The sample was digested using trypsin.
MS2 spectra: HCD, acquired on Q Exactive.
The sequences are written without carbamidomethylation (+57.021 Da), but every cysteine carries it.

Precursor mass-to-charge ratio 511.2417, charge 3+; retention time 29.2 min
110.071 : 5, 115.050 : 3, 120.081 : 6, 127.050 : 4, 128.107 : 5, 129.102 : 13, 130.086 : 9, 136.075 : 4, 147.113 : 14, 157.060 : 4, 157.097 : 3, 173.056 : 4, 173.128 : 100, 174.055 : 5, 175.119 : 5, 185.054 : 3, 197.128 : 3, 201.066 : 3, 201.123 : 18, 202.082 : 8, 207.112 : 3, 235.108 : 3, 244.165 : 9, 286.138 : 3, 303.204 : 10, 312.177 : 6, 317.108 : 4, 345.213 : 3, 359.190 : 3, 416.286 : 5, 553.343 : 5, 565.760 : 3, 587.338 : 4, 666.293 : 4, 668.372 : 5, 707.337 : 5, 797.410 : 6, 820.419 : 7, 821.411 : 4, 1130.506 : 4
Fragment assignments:
* 147.11 = y1 +K
* 303.20 = y3 +GV
* 416.29 = y4 +L
* 553.34 = y5 +H
* 668.37 = y6 +D
* 797.41 = y7 +E
* 1130.51 = y9 +DW(+31.99)
* 565.76 = y9++
* 666.29 = y11++ +SN
* 201.12 = b2 +SL
* 129.10 = y1-H2O
* 130.09 = y1-NH3
* 173.13 = a2
* 157.10 = internal GV
* 202.08 = internal SN
* 317.11 = internal SND
* 110.07 = imm H
First choice: SLSNDW(+31.99)EDHLGVK (confidence 0.90)
Formula: C65H98N18O25; Share of listed intensity explained: 69%; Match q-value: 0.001; Measured neutral mass: 1530.703 Da; Order not shown by the fragments: S1-L2, S3-N4, D5-W6, G11-V12